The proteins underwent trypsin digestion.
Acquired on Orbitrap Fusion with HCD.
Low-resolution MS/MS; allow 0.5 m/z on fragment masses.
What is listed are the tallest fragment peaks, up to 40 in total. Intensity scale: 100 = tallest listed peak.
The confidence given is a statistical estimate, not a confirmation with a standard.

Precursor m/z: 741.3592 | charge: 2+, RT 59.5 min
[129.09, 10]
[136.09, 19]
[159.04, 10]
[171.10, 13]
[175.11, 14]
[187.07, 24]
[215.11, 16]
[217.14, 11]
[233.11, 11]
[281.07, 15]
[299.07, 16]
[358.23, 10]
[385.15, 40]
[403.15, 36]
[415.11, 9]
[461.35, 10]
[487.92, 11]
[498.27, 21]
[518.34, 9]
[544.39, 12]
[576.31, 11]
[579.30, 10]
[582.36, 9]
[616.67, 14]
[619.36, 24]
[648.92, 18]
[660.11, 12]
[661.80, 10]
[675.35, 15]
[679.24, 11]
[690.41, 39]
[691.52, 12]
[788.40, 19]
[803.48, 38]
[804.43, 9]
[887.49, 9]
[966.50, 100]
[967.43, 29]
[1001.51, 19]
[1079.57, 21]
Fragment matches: 175.11 y1 | 518.34 y4 | 619.36 y5 | 690.41 y6 | 803.48 y7 | 966.50 y8 | 1079.57 y9 | 187.07 b2 | 679.24 b6 | 385.15 b4-H2O | 498.27 b5-H2O | 159.04 a2 | 403.15 b4 or y3 | 136.09 immonium Y | 691.52 y6 M+1 | 804.43 y7 M+1 | 967.43 y8 M+1
Likeliest peptide: DADTIYLATDLDR
How sure: confident
Lower-ranked matches: nothing close
Modified residues: none
Molecular formula: C63H100N16O25
Mass error: -0.5 ppm
Intensity explained: 61%
Cleavages seen: 8 of 12
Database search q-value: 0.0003
Precursor neutral mass: 1480.704 Da
Order not shown by the fragments: D1-A2, D3-T4, D10-D12